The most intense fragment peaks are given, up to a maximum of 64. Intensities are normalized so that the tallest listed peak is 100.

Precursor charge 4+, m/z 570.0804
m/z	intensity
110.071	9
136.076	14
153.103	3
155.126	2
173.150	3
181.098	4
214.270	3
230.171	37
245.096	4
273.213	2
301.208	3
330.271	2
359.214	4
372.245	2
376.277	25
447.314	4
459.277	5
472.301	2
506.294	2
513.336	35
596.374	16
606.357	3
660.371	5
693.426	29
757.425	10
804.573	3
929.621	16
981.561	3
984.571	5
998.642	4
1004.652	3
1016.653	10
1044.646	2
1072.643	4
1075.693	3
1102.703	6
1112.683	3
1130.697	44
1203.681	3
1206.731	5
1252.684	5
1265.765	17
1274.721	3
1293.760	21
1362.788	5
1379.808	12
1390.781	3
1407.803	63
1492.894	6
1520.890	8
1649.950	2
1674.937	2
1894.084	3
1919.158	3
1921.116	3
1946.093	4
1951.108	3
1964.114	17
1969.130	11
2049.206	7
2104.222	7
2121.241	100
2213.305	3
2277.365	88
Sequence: (tmt)-AASLK(tmt)SNYNLPM(ox)HK(tmt)
Match confidence: confident, 99%
Also possible: none found
Modifications: a TMT 6/10/11-plex tag on the N-terminus, a TMT 6/10/11-plex tag on K5, oxidation on M12 and a TMT 6/10/11-plex tag on K14
Chemical formula: C93[13C]12H172N23[15N]3O27S
Bond coverage: 12 of 13
Protein's organism: Homo sapiens
Measured neutral mass: 2276.292 Da
Residues whose order the peaks leave open: L4-K5
Peak labels: imm H 110.071; imm Y 136.076; whole tag 230.171; a1 273.213; b1 301.208; b2 372.245; y1 376.277; b3 459.277; y2 513.336; y3-CH4SO 596.374; y3 660.371; y4-CH4SO 693.426; y4 757.425; b5 929.621; b6-H2O 998.642; b6 1016.653; a7 1102.703; b7-H2O 1112.683; b7 1130.697; a8 1265.765; b8 1293.760; a9 1379.808; b9-NH3 1390.781; b9 1407.803; a10 1492.894; b10 1520.890

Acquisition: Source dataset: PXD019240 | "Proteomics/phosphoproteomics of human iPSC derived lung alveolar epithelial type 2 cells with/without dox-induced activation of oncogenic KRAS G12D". The sample derives from Homo sapiens. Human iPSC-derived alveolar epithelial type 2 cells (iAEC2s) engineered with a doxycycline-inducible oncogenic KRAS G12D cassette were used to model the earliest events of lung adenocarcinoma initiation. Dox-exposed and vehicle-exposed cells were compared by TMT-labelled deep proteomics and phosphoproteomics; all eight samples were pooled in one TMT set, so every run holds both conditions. Conditions of this sample: strain: iPSC line with NKX2-1 GFP and SFTPC tdTomato reporters; material: iPSC-derived alveolar epithelial type 2 cells; genotype: doxycycline-inducible KRAS G12D in AAVS1; extract: whole proteome; tmt mix: doxycycline vs vehicle. Enzyme used for proteolysis: trypsin. What were the spectra measured on? Q Exactive HF-X. Fragments with a clear isotope pattern were recalculated as singly charged ions.